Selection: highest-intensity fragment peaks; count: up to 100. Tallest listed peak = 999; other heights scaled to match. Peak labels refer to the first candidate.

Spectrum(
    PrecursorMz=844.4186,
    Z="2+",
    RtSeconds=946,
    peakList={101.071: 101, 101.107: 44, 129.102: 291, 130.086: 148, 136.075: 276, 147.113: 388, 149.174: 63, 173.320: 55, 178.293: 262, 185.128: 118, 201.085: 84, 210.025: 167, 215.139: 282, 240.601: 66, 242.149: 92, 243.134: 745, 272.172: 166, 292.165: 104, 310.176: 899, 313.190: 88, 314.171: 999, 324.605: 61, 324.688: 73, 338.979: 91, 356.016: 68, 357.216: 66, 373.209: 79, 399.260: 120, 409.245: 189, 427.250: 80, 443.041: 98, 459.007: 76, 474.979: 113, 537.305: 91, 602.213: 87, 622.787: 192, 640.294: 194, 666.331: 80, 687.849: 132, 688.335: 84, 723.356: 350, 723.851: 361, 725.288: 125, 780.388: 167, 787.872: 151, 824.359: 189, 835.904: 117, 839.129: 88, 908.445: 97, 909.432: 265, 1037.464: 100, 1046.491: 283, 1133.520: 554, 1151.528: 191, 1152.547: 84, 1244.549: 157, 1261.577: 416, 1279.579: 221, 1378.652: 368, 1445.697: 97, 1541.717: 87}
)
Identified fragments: 147.113 y_1 | 310.176 y_2 | 409.245 y_3 | 537.305 y_4 | 780.388 y_6 | 909.432 y_7 | 1046.491 y_8 | 1133.520 y_9 | 1261.577 y_10 | 1445.697 y_12 | 723.356 y_12^2 | 787.872 y_13^2 | 243.134 b_2 | 314.171 b_3 | 427.250 b_4 | 908.445 b_8 | 1151.528 b_10 | 1279.579 b_11 | 640.294 b_11^2 | 1378.652 b_12 | 1541.717 b_13 | 129.102 y_1-H2O | 130.086 y_1-NH3 | 292.165 y_2-H2O | 1244.549 y_10-NH3 | 622.787 y_10-NH3^2 | 215.139 a_2 | 399.260 a_4 | 835.904 prec-NH3^2 | 185.128 int AL | 201.085 int EA | 242.149 int LQ | 101.071 Q immonium | 101.107 K immonium | 136.075 Y immonium | 723.851 y_12^2 iso1
Rank 1: IEALQSHENEQVYK
Estimated confidence: 0.99
Alternatives: none
Modifications: none; Elemental formula: C73H114N20O26; Error: +0.8 ppm; Intensity explained: 78%; Cleavages seen: 12 of 13

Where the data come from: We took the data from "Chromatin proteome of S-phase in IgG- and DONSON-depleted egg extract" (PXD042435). Derived from Xenopus laevis. Conditions of this sample: material: egg extract replicating chromatin; fraction: band 08. For digestion, trypsin was used. The instrument used was Orbitrap Fusion Lumos.